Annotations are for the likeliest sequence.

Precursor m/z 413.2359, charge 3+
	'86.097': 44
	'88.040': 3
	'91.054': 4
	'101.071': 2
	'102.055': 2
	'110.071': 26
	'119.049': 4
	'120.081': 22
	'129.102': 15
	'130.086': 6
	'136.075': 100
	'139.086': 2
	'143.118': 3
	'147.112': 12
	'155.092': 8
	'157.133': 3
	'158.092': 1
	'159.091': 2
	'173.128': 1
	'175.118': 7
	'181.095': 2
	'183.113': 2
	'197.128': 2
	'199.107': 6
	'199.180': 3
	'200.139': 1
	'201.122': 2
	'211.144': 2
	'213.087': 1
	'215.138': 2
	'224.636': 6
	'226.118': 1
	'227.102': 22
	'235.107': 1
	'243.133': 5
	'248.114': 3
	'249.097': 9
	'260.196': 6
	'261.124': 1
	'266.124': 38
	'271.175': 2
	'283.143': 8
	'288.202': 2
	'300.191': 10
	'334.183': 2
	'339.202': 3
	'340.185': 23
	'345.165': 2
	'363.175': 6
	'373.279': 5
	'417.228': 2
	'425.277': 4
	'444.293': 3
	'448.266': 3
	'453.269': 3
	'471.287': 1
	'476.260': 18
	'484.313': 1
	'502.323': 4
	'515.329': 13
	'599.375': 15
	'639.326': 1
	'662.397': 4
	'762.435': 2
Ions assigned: {"147.112": "y1 +K", "260.196": "y2 +I", "373.279": "y3 +L", "502.323": "y4 +E", "599.375": "y5 +P", "300.191": "y5(2+)", "762.435": "y6 +Y", "266.124": "b2 +HQ", "363.175": "b3 +P", "476.260": "b4 +L", "639.326": "b5 +Y", "129.102": "y1-H2O", "130.086": "y1-NH3", "484.313": "y4-H2O", "248.114": "b2-H2O", "249.097": "b2-NH3", "345.165": "b3-H2O", "448.266": "a4", "199.107": "int. PE-CO", "211.144": "int. PL", "215.138": "int. EL-CO", "226.118": "int. QP", "227.102": "int. PE", "243.133": "int. EL", "261.124": "int. YP", "339.202": "int. QPL", "340.185": "int. PEL", "453.269": "int. PELI", "86.097": "L/I immonium", "101.071": "Q immonium", "102.055": "E immonium", "110.071": "H immonium", "136.075": "Y immonium"}
Possible peptides:
* HQPLYPELIK, secure, 99%
Molecular formula: C59H92N14O15
Theoretical neutral mass: 1236.6867 Da
Precursor mass error: -0.6 ppm
Intensity explained: 77%
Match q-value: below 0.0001
From protein: Adenosine kinase (PHATRDRAFT_51242, B7GCE4)
Protein positions: 44-53
Taxon: Phaeodactylum tricornutum
Precursor neutral mass: 1236.686 Da
Stretches of unproven order: H1-Q2

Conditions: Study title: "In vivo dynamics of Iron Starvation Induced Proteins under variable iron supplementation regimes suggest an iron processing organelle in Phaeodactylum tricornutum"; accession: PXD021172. Source organism: Phaeodactylum tricornutum. Conditions of this sample: material: cells. Peptides were generated by digestion with trypsin. These spectra were measured on Q Exactive Plus.